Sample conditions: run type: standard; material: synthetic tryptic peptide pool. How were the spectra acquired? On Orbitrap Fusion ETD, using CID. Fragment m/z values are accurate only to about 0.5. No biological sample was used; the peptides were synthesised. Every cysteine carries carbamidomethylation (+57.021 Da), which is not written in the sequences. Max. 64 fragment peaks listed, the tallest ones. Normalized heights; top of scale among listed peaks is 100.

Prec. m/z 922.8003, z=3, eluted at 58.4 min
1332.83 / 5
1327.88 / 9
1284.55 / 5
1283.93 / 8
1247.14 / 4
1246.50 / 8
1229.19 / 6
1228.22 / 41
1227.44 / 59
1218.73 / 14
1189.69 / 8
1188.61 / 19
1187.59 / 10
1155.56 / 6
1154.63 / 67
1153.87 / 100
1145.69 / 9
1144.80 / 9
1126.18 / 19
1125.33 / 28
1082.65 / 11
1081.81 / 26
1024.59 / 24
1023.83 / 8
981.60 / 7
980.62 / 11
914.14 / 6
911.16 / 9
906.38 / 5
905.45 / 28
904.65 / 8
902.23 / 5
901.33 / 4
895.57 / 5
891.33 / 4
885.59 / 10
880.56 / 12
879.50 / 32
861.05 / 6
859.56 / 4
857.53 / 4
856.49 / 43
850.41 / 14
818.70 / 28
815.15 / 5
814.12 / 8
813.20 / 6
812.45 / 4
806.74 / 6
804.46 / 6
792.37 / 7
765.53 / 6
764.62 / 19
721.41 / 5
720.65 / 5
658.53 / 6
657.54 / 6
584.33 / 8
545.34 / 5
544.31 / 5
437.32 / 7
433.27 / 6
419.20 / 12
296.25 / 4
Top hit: ISLFGSDSTTMVSCLHILAQTLDTR
Assignment confidence: secure, 99%
PTMs: only the fixed ones; Molecular formula: C118H196N32O40S2; Calculated monoisotopic mass: 2765.3728 Da; Precursor mass error: +2.3 ppm; Explained intensity: 49%; Order not fixed by the main ion series: I1-S2, S6-D7, S13-L15, H16-L18, A19-L22, T24-R25
Peak annotations:
m/z 804.46: y7
m/z 584.33: y10(2+)
m/z 764.62: y13(2+)
m/z 814.12: y14(2+)
m/z 879.50: y15(2+)
m/z 980.62: y17(2+)
m/z 1023.83: y18(2+)
m/z 1125.33: y20(2+)
m/z 1153.87: y21(2+)
m/z 1227.44: y22(2+)
m/z 818.70: y22(3+)
m/z 1283.93: y23(2+)
m/z 856.49: y23(3+)
m/z 1188.61: b22(2+)
m/z 1246.50: b23(2+)
m/z 1144.80: y21-18(2+)
m/z 296.25: b3-18
m/z 433.27: a4
m/z 1081.81: y19(2+) or b20(2+)